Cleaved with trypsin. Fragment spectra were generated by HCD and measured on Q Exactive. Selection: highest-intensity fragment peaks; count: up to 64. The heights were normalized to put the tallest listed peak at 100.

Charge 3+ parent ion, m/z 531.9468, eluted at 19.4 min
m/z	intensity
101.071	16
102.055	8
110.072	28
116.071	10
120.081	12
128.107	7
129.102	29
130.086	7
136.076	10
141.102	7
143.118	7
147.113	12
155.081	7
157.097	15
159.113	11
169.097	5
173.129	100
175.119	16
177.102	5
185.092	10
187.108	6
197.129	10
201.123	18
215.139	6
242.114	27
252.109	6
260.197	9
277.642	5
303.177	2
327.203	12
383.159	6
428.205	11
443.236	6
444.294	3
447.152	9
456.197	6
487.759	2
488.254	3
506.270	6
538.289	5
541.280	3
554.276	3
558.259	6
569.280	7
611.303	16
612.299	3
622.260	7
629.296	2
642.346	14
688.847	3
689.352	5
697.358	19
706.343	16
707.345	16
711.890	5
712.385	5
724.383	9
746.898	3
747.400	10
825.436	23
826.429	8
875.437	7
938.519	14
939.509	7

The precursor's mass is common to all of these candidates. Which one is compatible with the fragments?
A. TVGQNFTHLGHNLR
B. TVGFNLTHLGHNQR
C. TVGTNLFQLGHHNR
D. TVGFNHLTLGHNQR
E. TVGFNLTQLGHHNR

D, which is TVGFNHLTLGHNQR. Tally of matched b and y ions: 4 for A, 10 for B, 4 for C, 12 for D and 5 for E.

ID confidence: 99%
Fragment assignments:
  173.129 a2
  129.102 VG-CO internal
  110.072 H immonium
  825.436 y7
  697.358 y12²⁺
  201.123 b2
  101.071 Q immonium
  611.303 y5
  707.345 y6-NH3
  175.119 y1
  157.097 VG internal
  938.519 y8
  120.081 F immonium
  197.129 LT-H2O internal
  724.383 y6
  215.139 LT internal
  252.109 NH internal
  456.197 GFNH internal
  538.289 y9²⁺
  277.642 y4²⁺
  554.276 y4
  688.847 y12-NH3²⁺
  746.898 y13²⁺
  303.177 y2